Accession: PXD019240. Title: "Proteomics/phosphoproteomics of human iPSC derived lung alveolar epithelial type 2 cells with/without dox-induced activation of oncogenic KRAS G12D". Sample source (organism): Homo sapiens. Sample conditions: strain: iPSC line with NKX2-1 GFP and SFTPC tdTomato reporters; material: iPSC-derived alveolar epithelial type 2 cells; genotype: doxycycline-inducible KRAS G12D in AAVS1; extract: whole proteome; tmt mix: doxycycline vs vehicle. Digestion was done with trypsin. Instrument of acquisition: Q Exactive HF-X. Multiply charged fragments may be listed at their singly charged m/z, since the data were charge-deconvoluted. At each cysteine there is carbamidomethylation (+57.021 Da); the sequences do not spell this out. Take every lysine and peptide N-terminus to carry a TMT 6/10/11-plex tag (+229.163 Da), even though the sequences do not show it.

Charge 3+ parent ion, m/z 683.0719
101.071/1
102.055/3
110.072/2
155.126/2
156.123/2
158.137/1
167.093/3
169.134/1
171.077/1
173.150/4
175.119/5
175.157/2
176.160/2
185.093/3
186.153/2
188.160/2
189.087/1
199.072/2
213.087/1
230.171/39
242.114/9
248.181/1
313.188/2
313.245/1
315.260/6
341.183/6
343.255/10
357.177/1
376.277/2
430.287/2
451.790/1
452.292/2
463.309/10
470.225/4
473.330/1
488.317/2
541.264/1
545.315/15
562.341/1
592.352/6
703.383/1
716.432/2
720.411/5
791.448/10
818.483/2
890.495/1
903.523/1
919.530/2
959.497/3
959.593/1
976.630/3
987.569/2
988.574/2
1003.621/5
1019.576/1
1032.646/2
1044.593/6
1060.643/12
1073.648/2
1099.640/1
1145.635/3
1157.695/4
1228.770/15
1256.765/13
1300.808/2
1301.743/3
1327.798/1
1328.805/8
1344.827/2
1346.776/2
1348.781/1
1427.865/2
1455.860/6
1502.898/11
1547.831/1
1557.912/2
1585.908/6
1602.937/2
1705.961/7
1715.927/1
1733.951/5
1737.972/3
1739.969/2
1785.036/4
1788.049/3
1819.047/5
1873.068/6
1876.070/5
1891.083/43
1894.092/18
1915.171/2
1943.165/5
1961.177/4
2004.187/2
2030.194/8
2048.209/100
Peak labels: {"230.171": "tag ion", "545.315": "b3", "1228.770": "a8", "1256.765": "b8", "1060.643": "b6", "1502.898": "y10", "791.448": "y5", "463.309": "y2", "343.255": "b1", "315.260": "a1", "1044.593": "y8", "1455.860": "b10", "592.352": "y3", "720.411": "y4", "1003.621": "b5", "1157.695": "b7", "1145.635": "y9", "102.055": "E immonium", "1032.646": "a6", "1427.865": "a10", "987.569": "y7", "430.287": "b2", "451.790": "b4²⁺", "1327.798": "b9", "703.383": "y4-NH3", "101.071": "Q immonium"}
Putative peptide: LSDKTGPVAQEKS
Estimated confidence: near certain, 99%
Elemental formula: C81[13C]12H158N19[15N]3O28; Matched intensity: 35%; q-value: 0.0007; Neutral mass: 2046.194 Da; Stretches of unproven order: K12-S13